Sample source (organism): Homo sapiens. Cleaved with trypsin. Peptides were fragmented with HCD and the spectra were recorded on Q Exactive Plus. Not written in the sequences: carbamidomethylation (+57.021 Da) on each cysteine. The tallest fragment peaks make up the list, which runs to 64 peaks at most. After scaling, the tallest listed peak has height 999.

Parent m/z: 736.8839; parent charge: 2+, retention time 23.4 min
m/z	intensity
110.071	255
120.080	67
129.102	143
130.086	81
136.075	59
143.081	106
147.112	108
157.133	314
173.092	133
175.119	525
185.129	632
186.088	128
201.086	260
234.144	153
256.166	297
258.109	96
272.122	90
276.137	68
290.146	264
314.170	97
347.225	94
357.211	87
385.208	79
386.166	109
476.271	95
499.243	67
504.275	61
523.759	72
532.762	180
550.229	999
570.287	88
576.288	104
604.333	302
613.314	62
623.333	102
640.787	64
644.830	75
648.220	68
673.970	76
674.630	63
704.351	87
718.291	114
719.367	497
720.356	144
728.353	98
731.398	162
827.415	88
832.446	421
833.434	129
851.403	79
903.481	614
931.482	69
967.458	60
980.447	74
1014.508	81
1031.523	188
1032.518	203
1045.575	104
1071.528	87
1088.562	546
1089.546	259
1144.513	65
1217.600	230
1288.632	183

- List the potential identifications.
  1. LAAEGQAIDGAELSK - 99%

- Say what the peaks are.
  147.11 = y1; 234.14 = y2; 347.23 = y3; 476.27 = y4; 604.33 = y6; 719.37 = y7; 832.45 = y8; 903.48 = y9; 1031.52 = y10; 1088.56 = y11; 1217.60 = y12; 1288.63 = y13; 644.83 = y13²⁺; 185.13 = b2; 256.17 = b3; 385.21 = b4; 570.29 = b6; 129.10 = y1-H2O; 130.09 = y1-NH3; 1014.51 = y10-NH3; 1071.53 = y11-NH3; 157.13 = a2; 357.21 = a4; 143.08 = int. AA; 173.09 = int. AE-CO; 186.09 = int. GQ; 201.09 = int. AE; 258.11 = int. AEG; 272.12 = int. AAE; 314.17 = int. AEL; 386.17 = int. AEGQ; 1032.52 = y10 M+1

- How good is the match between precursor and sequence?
  The m/z should be 736.8832 in theory, so the error is +1.0 ppm.

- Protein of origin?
  WD repeat-containing protein 37 (WDR37, Q9Y2I8), residues 90 to 104.

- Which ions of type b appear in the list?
  b2, b3, b4 and b6.